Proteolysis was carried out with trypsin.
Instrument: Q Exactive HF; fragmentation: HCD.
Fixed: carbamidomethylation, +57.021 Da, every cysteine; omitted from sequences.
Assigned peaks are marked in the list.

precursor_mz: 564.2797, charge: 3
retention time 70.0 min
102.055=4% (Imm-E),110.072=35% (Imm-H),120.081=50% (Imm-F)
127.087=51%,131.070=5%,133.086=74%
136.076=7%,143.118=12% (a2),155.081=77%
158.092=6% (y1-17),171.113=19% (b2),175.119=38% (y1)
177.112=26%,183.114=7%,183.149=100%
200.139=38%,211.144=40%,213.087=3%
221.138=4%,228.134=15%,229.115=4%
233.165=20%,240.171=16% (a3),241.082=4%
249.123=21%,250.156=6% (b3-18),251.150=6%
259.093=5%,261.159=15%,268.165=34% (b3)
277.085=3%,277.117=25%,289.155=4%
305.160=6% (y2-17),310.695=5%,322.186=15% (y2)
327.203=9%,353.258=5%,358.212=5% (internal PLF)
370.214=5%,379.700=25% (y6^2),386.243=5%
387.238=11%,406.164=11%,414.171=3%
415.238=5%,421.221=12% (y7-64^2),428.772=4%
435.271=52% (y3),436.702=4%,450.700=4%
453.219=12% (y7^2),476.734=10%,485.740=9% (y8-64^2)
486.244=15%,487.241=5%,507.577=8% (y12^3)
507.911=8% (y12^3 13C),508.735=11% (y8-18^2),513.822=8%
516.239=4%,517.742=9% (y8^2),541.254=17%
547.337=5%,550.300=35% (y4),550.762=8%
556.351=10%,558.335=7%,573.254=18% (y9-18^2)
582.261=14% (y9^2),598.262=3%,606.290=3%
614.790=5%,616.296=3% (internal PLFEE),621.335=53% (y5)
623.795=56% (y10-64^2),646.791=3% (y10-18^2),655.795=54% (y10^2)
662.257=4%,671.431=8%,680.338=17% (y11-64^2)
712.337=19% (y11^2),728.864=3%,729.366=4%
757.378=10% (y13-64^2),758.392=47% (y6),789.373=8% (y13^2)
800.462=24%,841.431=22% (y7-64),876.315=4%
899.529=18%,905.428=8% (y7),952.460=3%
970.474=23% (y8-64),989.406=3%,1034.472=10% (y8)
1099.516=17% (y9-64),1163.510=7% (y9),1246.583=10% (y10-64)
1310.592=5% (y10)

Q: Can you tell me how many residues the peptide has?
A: 14 amino acid residues.

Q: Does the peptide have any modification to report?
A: Yes. To be listed: oxidation on M8.

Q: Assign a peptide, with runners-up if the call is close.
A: IGPLFEEM[+15.9949]HADLFR [very strong]